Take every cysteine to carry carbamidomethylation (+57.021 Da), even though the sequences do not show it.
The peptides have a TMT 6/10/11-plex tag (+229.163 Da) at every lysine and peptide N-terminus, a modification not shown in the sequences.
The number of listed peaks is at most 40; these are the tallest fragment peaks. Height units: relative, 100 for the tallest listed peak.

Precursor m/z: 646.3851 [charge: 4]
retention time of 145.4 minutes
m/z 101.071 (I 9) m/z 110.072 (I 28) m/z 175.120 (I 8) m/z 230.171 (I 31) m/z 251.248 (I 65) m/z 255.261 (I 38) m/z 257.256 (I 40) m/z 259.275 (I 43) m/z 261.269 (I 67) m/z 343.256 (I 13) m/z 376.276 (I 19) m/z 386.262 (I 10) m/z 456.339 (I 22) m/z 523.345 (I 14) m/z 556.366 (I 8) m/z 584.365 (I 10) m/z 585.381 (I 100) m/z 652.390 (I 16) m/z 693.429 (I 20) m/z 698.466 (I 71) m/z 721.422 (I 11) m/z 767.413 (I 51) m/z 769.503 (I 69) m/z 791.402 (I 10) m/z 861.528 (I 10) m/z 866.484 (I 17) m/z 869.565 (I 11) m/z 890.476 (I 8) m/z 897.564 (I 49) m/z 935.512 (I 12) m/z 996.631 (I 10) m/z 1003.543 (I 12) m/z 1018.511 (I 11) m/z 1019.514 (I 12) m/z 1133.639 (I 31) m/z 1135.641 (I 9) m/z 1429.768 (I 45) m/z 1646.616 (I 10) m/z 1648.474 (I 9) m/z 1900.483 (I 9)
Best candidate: LLEIAQVPKEHVDEFK
Confidence: 99%
Molecular formula: C111[13C]12H199N24[15N]3O32
Calculated monoisotopic mass: 2581.5088 Da
Bond coverage: 13 of 15
Species: Mytilus galloprovincialis
Order not fixed by the main ion series: P8-E10
What each peak is: {"y1": 376.276, "y2": 523.345, "y3": 652.390, "y4": 767.413, "y5": 866.484, "y6": 1003.543, "b1": 343.256, "b2": 456.339, "b3": 585.381, "b4": 698.466, "b5": 769.503, "b6": 897.564, "b7": 996.631, "a6": 869.565, "internal PKE": 584.365, "internal PKEH": 721.422, "internal PKEHVD": 935.512, "imm(Q)": 101.071, "imm(H)": 110.072, "whole tag": 230.171}

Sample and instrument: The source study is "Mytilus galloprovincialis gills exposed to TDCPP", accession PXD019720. Species of origin: Mytilus galloprovincialis. The proteins were cleaved with trypsin. Data acquired on LTQ Orbitrap Elite.